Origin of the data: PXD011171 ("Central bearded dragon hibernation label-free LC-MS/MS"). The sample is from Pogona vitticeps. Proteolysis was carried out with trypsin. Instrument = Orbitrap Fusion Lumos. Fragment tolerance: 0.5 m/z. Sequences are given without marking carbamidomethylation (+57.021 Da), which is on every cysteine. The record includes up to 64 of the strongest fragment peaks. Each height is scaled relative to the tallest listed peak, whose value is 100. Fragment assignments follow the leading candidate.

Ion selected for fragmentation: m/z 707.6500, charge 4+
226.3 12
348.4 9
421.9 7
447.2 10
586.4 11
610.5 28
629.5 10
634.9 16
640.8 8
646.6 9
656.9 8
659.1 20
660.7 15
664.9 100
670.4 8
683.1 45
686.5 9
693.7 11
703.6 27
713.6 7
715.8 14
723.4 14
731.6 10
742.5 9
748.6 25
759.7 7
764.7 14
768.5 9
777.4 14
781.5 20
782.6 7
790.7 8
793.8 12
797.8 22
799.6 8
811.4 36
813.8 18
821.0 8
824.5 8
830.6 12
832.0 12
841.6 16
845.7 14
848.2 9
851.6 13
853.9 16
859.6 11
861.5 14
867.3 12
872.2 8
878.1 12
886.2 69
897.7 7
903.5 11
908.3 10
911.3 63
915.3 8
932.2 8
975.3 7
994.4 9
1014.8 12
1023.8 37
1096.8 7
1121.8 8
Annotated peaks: 886.2 y25^3; 911.3 y17^2; 683.1 y19^3 or b7; 1023.8 y19^2; 610.5 b18^3; 841.6 y7; 777.4 y22^3; 861.5 b9-18; 723.4 b14^2; 586.4 b6; 629.5 y5; 994.4 b20^2; 824.5 y7-17; 1121.8 y21^2; 915.3 b18^2; 975.3 y18^2
Best match: TAPKTSPVPKPSRPPTSVSAPDLKNVR
Reliability: 99%
Mods: none
Elemental formula: C124H211N37O38
Calculated mass: 2826.5716 Da
Share of listed intensity explained: 35%
Cleavages seen: 10 of 26
Protein's organism: Pogona vitticeps
Stretches of unproven order: T1-A2, P3-T5, P7-V8, P11-P14, P15-V18, S19-A20, P21-D22, L23-R27